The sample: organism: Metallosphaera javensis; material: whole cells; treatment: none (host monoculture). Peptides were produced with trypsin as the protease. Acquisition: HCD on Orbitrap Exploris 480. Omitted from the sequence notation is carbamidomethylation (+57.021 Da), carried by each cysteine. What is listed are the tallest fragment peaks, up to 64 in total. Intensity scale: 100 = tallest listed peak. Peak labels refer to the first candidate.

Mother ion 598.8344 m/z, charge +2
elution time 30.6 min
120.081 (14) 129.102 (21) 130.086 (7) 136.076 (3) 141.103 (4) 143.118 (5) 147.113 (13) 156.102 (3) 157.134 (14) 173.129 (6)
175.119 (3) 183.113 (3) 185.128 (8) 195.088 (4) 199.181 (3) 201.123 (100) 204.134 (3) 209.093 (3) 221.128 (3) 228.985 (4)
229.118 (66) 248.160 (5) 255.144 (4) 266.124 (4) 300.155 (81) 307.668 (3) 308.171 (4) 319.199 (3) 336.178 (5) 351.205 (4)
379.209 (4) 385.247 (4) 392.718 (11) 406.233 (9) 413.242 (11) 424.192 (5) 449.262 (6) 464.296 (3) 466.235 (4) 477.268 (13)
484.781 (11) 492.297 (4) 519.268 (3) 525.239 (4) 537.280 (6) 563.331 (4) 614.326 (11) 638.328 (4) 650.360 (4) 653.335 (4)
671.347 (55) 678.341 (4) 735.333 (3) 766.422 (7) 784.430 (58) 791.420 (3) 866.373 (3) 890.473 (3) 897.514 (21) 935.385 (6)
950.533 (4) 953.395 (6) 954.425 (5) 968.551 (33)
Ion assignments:
147.113,y1 +K
248.160,y2 +T
319.199,y3 +A
406.233,y4 +S
477.268,y5 +A
614.326,y6 +H
307.668,y6++
671.347,y7 +G
336.178,y7++
784.430,y8 +I
392.718,y8++
897.514,y9 +I
449.262,y9++
968.551,y10 +A
484.781,y10++
229.118,b2 +DI
300.155,b3 +A
413.242,b4 +I
129.102,y1-H2O
130.086,y1-NH3
653.335,y7-H2O
766.422,y8-H2O
950.533,y10-H2O
201.123,a2
385.247,a4
157.134,internal-IA-CO
185.128,internal-IA
195.088,internal-GH
266.124,internal-GHA
308.171,internal-IGH
379.209,internal-IGHA
Rank 1: DIAIIGHASATK, probability 0.99
Modified residues: none; Chemical formula: C52H89N15O17; Calculated mass: 1195.6561 Da; Error: -1.5 ppm; Explained intensity: 81%; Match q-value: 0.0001; Order not shown by the fragments: D1-I2